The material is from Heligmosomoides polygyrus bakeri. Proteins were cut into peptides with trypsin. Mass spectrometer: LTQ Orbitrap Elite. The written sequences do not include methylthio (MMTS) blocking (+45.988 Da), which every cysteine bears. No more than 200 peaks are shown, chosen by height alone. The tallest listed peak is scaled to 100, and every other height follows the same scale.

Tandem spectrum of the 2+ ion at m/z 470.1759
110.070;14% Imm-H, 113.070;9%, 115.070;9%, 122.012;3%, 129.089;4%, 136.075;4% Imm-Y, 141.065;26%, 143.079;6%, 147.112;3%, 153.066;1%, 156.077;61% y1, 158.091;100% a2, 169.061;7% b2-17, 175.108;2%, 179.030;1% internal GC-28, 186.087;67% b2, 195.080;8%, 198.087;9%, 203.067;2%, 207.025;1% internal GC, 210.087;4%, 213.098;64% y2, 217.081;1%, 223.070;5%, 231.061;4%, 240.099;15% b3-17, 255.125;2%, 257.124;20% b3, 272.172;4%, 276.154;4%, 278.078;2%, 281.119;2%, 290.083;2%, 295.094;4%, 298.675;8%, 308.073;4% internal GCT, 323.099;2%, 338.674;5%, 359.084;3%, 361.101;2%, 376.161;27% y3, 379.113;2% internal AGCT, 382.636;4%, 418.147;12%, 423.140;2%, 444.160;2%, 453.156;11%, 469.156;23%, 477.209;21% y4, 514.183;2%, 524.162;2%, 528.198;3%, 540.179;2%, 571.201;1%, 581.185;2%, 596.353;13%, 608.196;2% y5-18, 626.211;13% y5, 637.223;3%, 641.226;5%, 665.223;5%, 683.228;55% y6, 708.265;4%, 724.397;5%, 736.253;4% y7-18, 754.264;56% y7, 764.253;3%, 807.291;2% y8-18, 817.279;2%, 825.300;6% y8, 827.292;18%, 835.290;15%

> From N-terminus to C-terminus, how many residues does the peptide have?
The peptide is 9 residues long.

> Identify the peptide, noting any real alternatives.
NAAGCTYGH
Match probability: 99%
Competing matches: none

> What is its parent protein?
Venom allergen/ancylostoma secreted protein-like 3 isoform 1 (G4XWX0), residues 313 to 321.

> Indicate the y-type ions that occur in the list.
y1, y2, y3, y4, y5, y6, y7 and y8.

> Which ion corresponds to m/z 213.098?
That's y2 at m/z 213.098, in other words the last 2 residues (GH), charge 1+.